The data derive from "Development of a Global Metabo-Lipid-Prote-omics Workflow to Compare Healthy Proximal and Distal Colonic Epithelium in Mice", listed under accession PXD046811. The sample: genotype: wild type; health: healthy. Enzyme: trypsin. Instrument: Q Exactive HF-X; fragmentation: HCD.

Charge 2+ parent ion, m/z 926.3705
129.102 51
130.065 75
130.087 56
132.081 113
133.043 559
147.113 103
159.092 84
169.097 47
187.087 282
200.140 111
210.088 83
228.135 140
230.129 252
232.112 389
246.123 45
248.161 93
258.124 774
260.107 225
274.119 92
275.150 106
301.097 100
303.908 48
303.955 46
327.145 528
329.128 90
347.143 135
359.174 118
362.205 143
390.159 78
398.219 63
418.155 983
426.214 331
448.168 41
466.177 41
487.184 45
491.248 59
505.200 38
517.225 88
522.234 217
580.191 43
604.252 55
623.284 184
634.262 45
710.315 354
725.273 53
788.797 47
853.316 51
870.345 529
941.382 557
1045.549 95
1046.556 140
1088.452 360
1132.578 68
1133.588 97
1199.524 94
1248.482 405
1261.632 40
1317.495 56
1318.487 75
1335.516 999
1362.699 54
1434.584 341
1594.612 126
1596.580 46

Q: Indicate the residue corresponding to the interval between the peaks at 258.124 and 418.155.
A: A gap of 160.031 fits cysteine (C) with carbamidomethylation, residue mass 160.031.

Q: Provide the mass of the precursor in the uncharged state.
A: Using (m/z − 1.00728) × 2, the mass is 1850.726 Da.

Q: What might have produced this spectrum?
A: AWC[+57.0215]VSC[+57.0215]FAC[+57.0215]STC[+57.0215]NTK
How sure: 0.99

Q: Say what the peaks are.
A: [(129.102, "y1-H2O"), (130.087, "y1-NH3"), (133.043, "immonium C(cam)"), (147.113, "y1"), (159.092, "immonium W"), (230.129, "a2"), (232.112, "int C[+57.0215]V-CO"), (248.161, "y2"), (258.124, "b2"), (260.107, "int C[+57.0215]V"), (362.205, "y3"), (390.159, "a3"), (418.155, "b3"), (466.177, "int SC[+57.0215]FA"), (517.225, "b4"), (522.234, "y4"), (604.252, "b5"), (623.284, "y5"), (710.315, "y6"), (853.316, "y7-NH3"), (870.345, "y7"), (941.382, "y8"), (1088.452, "y9"), (1248.482, "y10"), (1317.495, "y11-H2O"), (1318.487, "y11-NH3"), (1335.516, "y11"), (1434.584, "y12"), (1594.612, "y13")]

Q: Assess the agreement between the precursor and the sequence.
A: The m/z calculates to 926.3677, so the error is +3.0 ppm.

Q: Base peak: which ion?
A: m/z 1335.516 corresponds to y11, i.e. the last 11 residues (SCFACSTCNTK), charge 1+.

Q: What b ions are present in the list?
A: b2, b3, b4 and b5.